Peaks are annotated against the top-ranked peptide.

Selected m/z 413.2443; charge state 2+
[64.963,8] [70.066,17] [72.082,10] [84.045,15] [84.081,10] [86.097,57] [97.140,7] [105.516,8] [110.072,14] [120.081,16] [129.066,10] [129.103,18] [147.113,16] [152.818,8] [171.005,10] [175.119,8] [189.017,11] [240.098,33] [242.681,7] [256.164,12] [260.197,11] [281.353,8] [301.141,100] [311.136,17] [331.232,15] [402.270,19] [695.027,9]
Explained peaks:
147.11 → y1 +K
260.20 → y2 +L
331.23 → y3 +A
402.27 → y4 +A
240.10 → b2 +(pyro)-QQ
311.14 → b3 +A
129.10 → y1-18
84.05 → a1
256.16 → int(ALA)
84.08 → imm K-17
86.10 → imm L/I
Leading candidate: (pyro)-QQALAALK
Estimated confidence: very strong
Chemical formula: C37H64N10O11
Theoretical neutral mass: 824.4756 Da
Explained intensity: 47%
Bond coverage: 6 of 7
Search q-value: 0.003
Residues whose order the peaks leave open: Q1-Q2

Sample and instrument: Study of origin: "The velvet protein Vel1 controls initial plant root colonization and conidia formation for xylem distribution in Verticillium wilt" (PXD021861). The sample comes from Verticillium dahliae JR2. Experimental condition: strain: JR2; material: mycelium; medium: potato dextrose medium; time: 72 h growth; extract: GFP-Trap affinity pull-down. Proteolysis was carried out with trypsin. The instrument was Q Exactive HF. Charge deconvolution was applied to those fragments whose charge was readable.